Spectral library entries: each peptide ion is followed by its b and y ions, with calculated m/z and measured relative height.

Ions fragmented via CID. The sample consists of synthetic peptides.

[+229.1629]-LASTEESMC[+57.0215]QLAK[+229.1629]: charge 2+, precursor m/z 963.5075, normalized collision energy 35
343.254 -> I=40 [b1]
376.276 -> I=69 [y1]
414.291 -> I=47 [b2]
447.313 -> I=56 [y2]
490.267 -> I=1 [y6²⁺]
501.323 -> I=30 [b3]
560.397 -> I=37 [y3]
602.371 -> I=19 [b4]
688.456 -> I=29 [y4]
713.349 -> I=12 [y10²⁺]
731.414 -> I=80 [b5]
756.865 -> I=2 [y11²⁺]
792.384 -> I=2 [y12²⁺]
848.486 -> I=77 [y5]
860.456 -> I=98 [b6]
947.488 -> I=48 [b7]
979.527 -> I=36 [y6]
1066.559 -> I=100 [y7]
1078.529 -> I=37 [b8]
1195.601 -> I=73 [y8]
1238.559 -> I=28 [b9]
1324.644 -> I=42 [y9]
1366.618 -> I=47 [b10]
1425.692 -> I=46 [y10]
1479.702 -> I=64 [b11]
1512.724 -> I=71 [y11]
1550.739 -> I=77 [b12]
1583.761 -> I=86 [y12]

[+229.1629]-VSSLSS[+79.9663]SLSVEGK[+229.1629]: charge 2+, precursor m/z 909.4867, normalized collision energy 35
329.239 -> I=3 [b1]
376.276 -> I=5 [y1]
416.271 -> I=3 [b2]
433.297 -> I=12 [y2]
503.303 -> I=3 [b3]
562.340 -> I=8 [y3]
616.387 -> I=7 [b4]
661.408 -> I=5 [y4]
703.419 -> I=4 [b5]
745.371 -> I=1 [y12²⁺]
748.440 -> I=9 [y5]
861.524 -> I=100 [y6]
870.417 -> I=7 [b6]
948.556 -> I=12 [y7]
1070.533 -> I=3 [b8]
1115.555 -> I=2 [y8]
1202.587 -> I=2 [y9]
1385.676 -> I=4 [b11]
1402.703 -> I=1 [y11]
1442.698 -> I=1 [b12]
1489.735 -> I=2 [y12]

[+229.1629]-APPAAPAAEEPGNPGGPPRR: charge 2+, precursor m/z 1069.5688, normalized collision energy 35
301.207 -> I=3 [b1]
398.260 -> I=5 [b2]
525.326 -> I=3 [y4]
566.350 -> I=10 [b4]
567.294 -> I=1 [y11²⁺]
582.347 -> I=2 [y5]
637.387 -> I=20 [b5]
736.421 -> I=10 [y7]
751.379 -> I=2 [y15²⁺]
786.898 -> I=2 [y16²⁺]
805.477 -> I=3 [b7]
850.464 -> I=3 [y8]
870.942 -> I=2 [y18²⁺]
876.514 -> I=5 [b8]
907.486 -> I=5 [y9]
919.469 -> I=100 [y19²⁺]
982.513 -> I=24 [b19²⁺]
1004.538 -> I=53 [y10]
1005.557 -> I=41 [b9]
1133.581 -> I=20 [y11]
1134.599 -> I=57 [b10]
1262.624 -> I=3 [y12]
1333.661 -> I=2 [y13]
1402.716 -> I=13 [b13]
1404.698 -> I=3 [y14]
1501.751 -> I=9 [y15]
1556.791 -> I=3 [b15]
1613.812 -> I=3 [b16]
1740.878 -> I=1 [y18]
1837.930 -> I=5 [y19]
1964.019 -> I=8 [b19]

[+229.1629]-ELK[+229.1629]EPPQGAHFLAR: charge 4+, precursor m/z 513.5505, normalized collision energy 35
175.119 -> I=9 [y1]
238.806 -> I=1 [y6³⁺]
246.156 -> I=2 [y2]
300.500 -> I=2 [y8³⁺]
322.187 -> I=51 [y5²⁺]
357.706 -> I=5 [y6²⁺]
359.213 -> I=31 [b1]
365.202 -> I=7 [y10³⁺]
386.217 -> I=11 [y7²⁺]
415.281 -> I=20 [b3²⁺]
450.246 -> I=5 [y8²⁺]
472.297 -> I=6 [b2]
479.802 -> I=91 [b4²⁺]
498.772 -> I=53 [y9²⁺]
506.309 -> I=71 [y4]
515.964 -> I=5 [b10³⁺]
527.302 -> I=1 [y12³⁺]
528.329 -> I=33 [b5²⁺]
547.299 -> I=45 [y10²⁺]
564.996 -> I=25 [y13³⁺]
576.855 -> I=8 [b6²⁺]
602.682 -> I=21 [b12³⁺]
611.820 -> I=4 [y11²⁺]
626.361 -> I=32 [b13³⁺]
640.884 -> I=17 [b7²⁺]
643.367 -> I=36 [y5]
669.395 -> I=61 [b8²⁺]
704.914 -> I=100 [b9²⁺]
714.405 -> I=6 [y6]
771.426 -> I=17 [y7]
773.443 -> I=5 [b10²⁺]
899.485 -> I=2 [y8]
958.597 -> I=3 [b4]
996.537 -> I=2 [y9]

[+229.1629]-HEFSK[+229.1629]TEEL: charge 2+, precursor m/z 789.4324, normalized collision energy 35
367.229 -> I=24 [b1]
468.266 -> I=3 [y6²⁺]
496.272 -> I=28 [b2]
544.319 -> I=21 [b5²⁺]
594.843 -> I=16 [b6²⁺]
606.321 -> I=1 [y8²⁺]
643.340 -> I=14 [b3]
659.364 -> I=90 [b7²⁺]
723.885 -> I=100 [b8²⁺]
730.372 -> I=7 [b4]
848.493 -> I=9 [y5]
935.525 -> I=20 [y6]
1082.593 -> I=47 [y7]
1211.636 -> I=35 [y8]

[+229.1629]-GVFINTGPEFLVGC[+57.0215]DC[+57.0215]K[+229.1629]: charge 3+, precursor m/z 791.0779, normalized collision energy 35
376.276 -> I=18 [y1]
386.260 -> I=3 [b2]
406.186 -> I=4 [y4²⁺]
434.696 -> I=9 [y5²⁺]
484.231 -> I=10 [y6²⁺]
533.328 -> I=4 [b3]
536.306 -> I=14 [y2]
540.773 -> I=5 [y7²⁺]
614.307 -> I=4 [y8²⁺]
646.413 -> I=70 [b4]
651.333 -> I=17 [y3]
678.828 -> I=4 [y9²⁺]
727.354 -> I=12 [y10²⁺]
755.865 -> I=9 [y11²⁺]
760.456 -> I=13 [b5]
806.389 -> I=3 [y12²⁺]
811.364 -> I=27 [y4]
861.503 -> I=10 [b6]
863.411 -> I=2 [y13²⁺]
868.385 -> I=100 [y5]
918.525 -> I=11 [b7]
919.953 -> I=4 [y14²⁺]
967.454 -> I=22 [y6]
993.487 -> I=2 [y15²⁺]
1015.577 -> I=1 [b8]
1043.021 -> I=11 [y16²⁺]
1080.538 -> I=4 [y7]
1144.620 -> I=5 [b9]
1291.688 -> I=3 [b10]
1404.772 -> I=5 [b11]
1503.841 -> I=4 [b12]
1560.862 -> I=2 [b13]